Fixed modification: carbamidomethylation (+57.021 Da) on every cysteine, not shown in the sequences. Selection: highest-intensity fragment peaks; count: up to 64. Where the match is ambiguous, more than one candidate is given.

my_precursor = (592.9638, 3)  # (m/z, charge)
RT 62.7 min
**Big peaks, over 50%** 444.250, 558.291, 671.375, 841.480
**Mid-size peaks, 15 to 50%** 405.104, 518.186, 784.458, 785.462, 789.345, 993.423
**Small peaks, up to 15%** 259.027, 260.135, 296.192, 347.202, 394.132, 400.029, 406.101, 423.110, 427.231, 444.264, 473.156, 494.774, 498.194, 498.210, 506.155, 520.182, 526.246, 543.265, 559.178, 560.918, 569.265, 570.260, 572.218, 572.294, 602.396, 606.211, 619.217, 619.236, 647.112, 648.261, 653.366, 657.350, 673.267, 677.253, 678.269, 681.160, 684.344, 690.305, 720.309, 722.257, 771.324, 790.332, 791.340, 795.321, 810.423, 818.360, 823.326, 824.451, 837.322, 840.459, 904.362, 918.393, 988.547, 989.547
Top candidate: AVTCDELFGIINPATR, fairly high, 90%
Modifications: only the fixed ones | Chemical formula: C77H125N21O25S | Theoretical neutral mass: 1775.8876 Da | Matched intensity: 53% | Bond coverage: 7 of 15 | Precursor neutral mass: 1775.870 Da | Stretches of unproven order: A1-L7, A14-R16
Ions assigned: 347.20 (y3); 444.25 (y4); 558.29 (y5); 671.38 (y6); 784.46 (y7); 841.48 (y8); 988.55 (y9); 494.77 (y9^2); 993.42 (b9); 653.37 (y6-H2O); 824.45 (y8-NH3); 771.32 (b7-H2O); 918.39 (b8-H2O); 405.10 (internal-CDE); 518.19 (internal-CDEL)

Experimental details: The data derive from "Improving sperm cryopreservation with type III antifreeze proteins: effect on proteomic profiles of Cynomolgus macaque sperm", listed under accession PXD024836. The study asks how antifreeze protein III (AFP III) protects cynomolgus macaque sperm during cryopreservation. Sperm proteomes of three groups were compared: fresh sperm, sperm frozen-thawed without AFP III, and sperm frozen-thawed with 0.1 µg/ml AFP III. Recorded for this sample: organism: Macaca fascicularis; material: sperm. The protease here was trypsin. Instrument = timsTOF Pro.